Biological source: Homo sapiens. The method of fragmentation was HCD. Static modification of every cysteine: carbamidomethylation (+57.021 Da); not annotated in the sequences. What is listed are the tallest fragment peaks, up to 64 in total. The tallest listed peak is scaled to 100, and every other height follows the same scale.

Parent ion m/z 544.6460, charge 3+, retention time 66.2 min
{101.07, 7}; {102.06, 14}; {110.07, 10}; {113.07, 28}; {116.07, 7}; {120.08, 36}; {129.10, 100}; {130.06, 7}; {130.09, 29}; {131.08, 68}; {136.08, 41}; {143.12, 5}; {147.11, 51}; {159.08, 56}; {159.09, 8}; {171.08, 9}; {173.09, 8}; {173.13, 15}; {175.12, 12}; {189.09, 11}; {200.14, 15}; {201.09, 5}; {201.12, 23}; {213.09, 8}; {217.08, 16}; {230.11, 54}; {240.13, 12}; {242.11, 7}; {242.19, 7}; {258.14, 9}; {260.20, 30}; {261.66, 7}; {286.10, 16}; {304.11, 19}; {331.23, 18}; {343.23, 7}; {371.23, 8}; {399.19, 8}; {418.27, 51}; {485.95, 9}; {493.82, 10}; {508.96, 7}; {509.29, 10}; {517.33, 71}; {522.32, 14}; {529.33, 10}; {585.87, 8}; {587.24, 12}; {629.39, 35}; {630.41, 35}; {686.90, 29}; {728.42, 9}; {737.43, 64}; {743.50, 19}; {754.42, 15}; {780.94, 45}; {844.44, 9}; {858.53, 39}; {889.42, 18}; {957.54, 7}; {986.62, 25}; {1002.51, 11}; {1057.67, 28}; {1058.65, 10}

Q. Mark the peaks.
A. 147.11 (y1); 260.20 (y2); 331.23 (y3); 418.27 (y4); 517.33 (y5); 630.41 (y6); 743.50 (y7); 858.53 (y8); 986.62 (y9); 493.82 (y9(2+)); 1057.67 (y10); 529.33 (y10(2+)); 585.87 (y11(2+)); 629.39 (y12(2+)); 686.90 (y13(2+)); 737.43 (y14(2+)); 780.94 (y15(2+)); 159.08 (b2); 889.42 (b9); 1002.51 (b10); 129.10 (y1-18); 130.09 (y1-17); 242.19 (y2-18); 201.12 (y4-17(2+)); 728.42 (y14-18(2+)); 242.11 (b3-18); 131.08 (a2); 171.08 (int. ST-18); 189.09 (int. ST); 200.14 (int. AK); 217.08 (int. TD); 240.13 (int. VSA-18); 258.14 (int. VSA); 286.10 (int. STD-18); 304.11 (int. STD); 371.23 (int. IVSA)

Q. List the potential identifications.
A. ASTDSLAKDLIVSALK
Confidence: very high

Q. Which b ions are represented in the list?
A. b2, b9 and b10.